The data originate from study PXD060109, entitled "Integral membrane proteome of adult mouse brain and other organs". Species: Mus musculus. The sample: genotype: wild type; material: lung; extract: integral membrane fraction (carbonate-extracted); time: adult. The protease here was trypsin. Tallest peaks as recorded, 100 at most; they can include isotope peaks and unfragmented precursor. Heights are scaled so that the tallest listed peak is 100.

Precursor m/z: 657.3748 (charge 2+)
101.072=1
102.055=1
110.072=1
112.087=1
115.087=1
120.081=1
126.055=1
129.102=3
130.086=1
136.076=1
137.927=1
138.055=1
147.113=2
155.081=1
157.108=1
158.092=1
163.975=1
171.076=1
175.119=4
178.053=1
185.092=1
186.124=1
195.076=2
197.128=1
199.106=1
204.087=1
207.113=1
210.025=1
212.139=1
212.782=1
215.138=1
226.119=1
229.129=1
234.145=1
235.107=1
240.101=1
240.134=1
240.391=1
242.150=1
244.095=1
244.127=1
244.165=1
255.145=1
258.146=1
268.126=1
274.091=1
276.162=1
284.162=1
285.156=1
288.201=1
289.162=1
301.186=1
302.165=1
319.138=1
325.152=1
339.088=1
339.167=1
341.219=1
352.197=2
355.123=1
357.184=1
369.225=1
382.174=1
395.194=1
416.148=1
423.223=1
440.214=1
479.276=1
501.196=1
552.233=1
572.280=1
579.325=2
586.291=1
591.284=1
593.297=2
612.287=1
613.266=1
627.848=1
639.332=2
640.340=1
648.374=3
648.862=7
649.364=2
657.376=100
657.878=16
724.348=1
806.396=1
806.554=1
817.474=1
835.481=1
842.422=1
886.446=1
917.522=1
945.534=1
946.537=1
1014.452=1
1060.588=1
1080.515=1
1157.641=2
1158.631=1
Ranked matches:
#1 RPPQPIQQPPR, 0.99
Modifications: none; Calculated monoisotopic mass: 1312.7364 Da; Mass error: -1.0 ppm; Matched intensity: 74%; Cleavages seen: 6 of 10; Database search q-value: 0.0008; Residues whose order the peaks leave open: P3-Q4, P5-Q7
What each peak is: 101.072 [immonium Q], 112.087 [immonium R-NH3], 157.108 [y_1-H2O], 158.092 [y_1-NH3], 175.119 [y_1], 255.145 [y_2-NH3], 352.197 [y_3-NH3], 369.225 [y_3], 479.276 [b_4], 579.325 [y_10++], 648.374 [precursor-H2O++], 648.862 [precursor-NH3++], 649.364 [precursor-NH3++ M+1], 657.376 [precursor++], 657.878 [precursor++ M+1], 817.474 [b_7], 835.481 [y_7], 945.534 [b_8], 946.537 [b_8 M+1], 1060.588 [y_9], 1157.641 [y_10]